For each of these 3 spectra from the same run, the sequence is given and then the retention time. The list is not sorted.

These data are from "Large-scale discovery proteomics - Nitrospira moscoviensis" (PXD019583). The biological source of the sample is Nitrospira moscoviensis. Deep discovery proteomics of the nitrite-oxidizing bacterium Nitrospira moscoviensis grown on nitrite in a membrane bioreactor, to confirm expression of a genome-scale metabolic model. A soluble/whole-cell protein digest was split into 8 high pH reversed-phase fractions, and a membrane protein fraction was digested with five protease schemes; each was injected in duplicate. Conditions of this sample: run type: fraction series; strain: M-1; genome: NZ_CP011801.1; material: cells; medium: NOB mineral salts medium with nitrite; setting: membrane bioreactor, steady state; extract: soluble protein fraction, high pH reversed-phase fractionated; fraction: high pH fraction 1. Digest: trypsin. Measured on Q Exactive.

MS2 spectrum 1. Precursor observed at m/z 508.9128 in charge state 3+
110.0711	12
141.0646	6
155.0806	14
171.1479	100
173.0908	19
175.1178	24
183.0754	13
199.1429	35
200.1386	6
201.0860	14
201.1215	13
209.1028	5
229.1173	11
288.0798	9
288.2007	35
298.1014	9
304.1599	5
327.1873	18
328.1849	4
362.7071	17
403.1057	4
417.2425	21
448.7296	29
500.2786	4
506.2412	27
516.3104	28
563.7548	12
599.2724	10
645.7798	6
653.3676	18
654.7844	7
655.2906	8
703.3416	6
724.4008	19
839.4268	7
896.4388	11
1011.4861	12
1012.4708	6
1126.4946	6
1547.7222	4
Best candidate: VVEADN[Deamidated]GDAHVELR (prob. 99%)
Matched peaks: 110.0711 -> immonium H; 171.1479 -> a2; 173.0908 -> int(EA-CO); 175.1178 -> y1; 183.0754 -> int(EA-H2O); 199.1429 -> b2; 201.0860 -> int(EA); 201.1215 -> int(VE-CO); 209.1028 -> int(AH); 229.1173 -> int(VE); 288.0798 -> int(DN[Deamidated]G); 288.2007 -> y2; 327.1873 -> y5^2; 328.1849 -> b3; 362.7071 -> y6^2; 403.1057 -> int(DN[Deamidated]GD); 417.2425 -> y3; 448.7296 -> y8^2; 506.2412 -> y9^2; 516.3104 -> y4; 563.7548 -> y10^2; 599.2724 -> y11^2; 653.3676 -> y5; 654.7844 -> y12-H2O^2; 655.2906 -> y12-NH3^2; 724.4008 -> y6; 839.4268 -> y7; 896.4388 -> y8; 1011.4861 -> y9; 1126.4946 -> y10
Elution time: 32.1 minutes

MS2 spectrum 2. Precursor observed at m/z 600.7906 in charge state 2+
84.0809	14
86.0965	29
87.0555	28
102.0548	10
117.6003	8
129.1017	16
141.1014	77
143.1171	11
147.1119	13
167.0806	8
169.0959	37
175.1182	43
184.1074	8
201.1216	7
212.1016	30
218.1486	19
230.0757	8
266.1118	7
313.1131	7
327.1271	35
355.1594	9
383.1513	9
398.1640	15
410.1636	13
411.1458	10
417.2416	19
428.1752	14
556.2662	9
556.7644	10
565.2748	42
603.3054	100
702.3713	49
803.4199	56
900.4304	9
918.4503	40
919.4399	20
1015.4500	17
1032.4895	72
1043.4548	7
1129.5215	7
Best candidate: APNN[Deamidated]TVGELER (prob. 98%)
Matched peaks: 86.0965 -> immonium L/I; 87.0555 -> immonium N; 102.0548 -> immonium E; 141.1014 -> a2; 169.0959 -> b2; 175.1182 -> y1; 184.1074 -> int(PN-CO); 201.1216 -> int(TV); 212.1016 -> int(PN); 230.0757 -> int(NN[Deamidated]); 266.1118 -> b3-NH3; 327.1271 -> int(PNN[Deamidated]); 398.1640 -> b4; 417.2416 -> y3; 428.1752 -> int(PNN[Deamidated]T); 556.2662 -> y10-H2O^2; 556.7644 -> y10-NH3^2; 565.2748 -> y10^2; 603.3054 -> y5; 702.3713 -> y6; 803.4199 -> y7; 900.4304 -> y8-H2O; 918.4503 -> y8; 1032.4895 -> y9
Elution time: 32.7 minutes

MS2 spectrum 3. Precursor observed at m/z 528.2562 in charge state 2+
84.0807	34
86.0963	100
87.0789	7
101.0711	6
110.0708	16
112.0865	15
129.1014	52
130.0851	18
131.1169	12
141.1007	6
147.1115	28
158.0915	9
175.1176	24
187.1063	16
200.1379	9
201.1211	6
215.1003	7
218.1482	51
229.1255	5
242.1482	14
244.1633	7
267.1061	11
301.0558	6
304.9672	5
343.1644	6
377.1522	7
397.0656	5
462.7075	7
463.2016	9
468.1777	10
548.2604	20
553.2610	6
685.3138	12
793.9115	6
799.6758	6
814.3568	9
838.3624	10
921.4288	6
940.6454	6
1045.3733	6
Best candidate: IQEHGASDAK (prob. 99%)
Matched peaks: 84.0807 -> immonium K-NH3; 86.0963 -> immonium L/I; 101.0711 -> immonium Q; 110.0708 -> immonium H; 129.1014 -> y1-H2O; 130.0851 -> y1-NH3; 147.1115 -> y1; 200.1379 -> y2-H2O; 201.1211 -> y2-NH3; 218.1482 -> y2; 242.1482 -> b2; 267.1061 -> int(EH); 343.1644 -> y7^2; 462.7075 -> y9-H2O^2; 463.2016 -> y9-NH3^2; 548.2604 -> y6; 685.3138 -> y7; 814.3568 -> y8; 838.3624 -> b8
Elution time: 5.7 minutes